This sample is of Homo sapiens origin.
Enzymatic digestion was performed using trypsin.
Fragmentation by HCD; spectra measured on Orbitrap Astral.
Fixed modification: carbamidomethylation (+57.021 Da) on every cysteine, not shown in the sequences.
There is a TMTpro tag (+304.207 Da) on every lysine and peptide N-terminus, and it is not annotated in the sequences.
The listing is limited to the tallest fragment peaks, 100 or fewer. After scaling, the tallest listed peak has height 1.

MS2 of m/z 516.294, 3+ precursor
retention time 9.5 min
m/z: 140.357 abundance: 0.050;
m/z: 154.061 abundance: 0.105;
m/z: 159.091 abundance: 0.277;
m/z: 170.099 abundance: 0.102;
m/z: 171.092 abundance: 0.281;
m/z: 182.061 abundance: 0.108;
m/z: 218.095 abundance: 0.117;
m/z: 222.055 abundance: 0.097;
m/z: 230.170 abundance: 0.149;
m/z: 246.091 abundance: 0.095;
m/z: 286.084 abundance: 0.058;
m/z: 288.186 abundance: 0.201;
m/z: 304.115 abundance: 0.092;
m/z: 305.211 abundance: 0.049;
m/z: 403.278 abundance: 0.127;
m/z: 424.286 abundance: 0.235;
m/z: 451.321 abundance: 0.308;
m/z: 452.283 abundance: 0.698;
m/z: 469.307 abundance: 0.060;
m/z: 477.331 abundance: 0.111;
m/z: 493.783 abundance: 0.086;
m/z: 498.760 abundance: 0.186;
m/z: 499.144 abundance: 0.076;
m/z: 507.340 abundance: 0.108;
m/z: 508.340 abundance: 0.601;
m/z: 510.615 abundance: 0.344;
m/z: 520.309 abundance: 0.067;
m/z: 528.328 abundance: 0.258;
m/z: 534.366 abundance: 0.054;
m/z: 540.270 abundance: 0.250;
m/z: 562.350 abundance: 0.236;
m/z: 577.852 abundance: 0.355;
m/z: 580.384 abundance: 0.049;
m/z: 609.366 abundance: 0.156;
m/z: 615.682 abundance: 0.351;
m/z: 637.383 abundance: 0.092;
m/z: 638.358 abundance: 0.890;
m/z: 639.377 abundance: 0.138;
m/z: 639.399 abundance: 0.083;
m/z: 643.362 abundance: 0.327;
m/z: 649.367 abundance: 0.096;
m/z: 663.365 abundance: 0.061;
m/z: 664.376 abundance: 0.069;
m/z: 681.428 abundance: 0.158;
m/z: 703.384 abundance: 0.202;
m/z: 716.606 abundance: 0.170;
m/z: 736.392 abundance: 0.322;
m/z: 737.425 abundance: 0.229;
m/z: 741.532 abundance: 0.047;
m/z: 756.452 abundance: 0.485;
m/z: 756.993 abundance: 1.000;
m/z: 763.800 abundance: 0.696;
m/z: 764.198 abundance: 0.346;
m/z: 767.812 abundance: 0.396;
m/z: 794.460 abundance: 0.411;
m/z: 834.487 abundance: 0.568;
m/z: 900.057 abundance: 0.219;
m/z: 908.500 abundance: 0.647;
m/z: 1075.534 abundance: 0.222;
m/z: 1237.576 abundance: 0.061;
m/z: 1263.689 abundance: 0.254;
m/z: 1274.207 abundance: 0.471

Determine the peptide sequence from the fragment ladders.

The neutral mass of the precursor (m/z 516.294, 3+) is 1545.860 Da.

The y ladder begins at 19.018 (water plus a proton) and is read from the C-terminus:
y1 451.321: +432.303 = K(+304.21)
y2 508.340: +57.019 = G
y3 639.377: +131.037 = M
From the last y ion up to MH+: 907.49 = a gap (residues unknown)

b series, read from the N-terminus, starting from a proton (1.007):
b1 452.283: +451.276 = F with the terminal +304.21
b2 638.358: +186.075 = W
b3 737.425: +99.067 = V
b4 794.460: +57.035 = G
b5 908.500: +114.040 = N
From the last b ion to the whole peptide (MH+, less water): 620.36 = a gap (residues unknown)

The peptide that matches is FWVGNMGK, with a calculated mass of 1545.862 Da.

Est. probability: 99%
Ion assignments:
159.09 → Imm-W
305.21 → intact tag
424.29 → a1
451.32 → y1
452.28 → b1
508.34 → y2
510.62 → prec-NH3^3+
638.36 → b2
639.38 → y3
736.39 → y4-NH3
737.43 → b3
794.46 → b4
908.50 → b5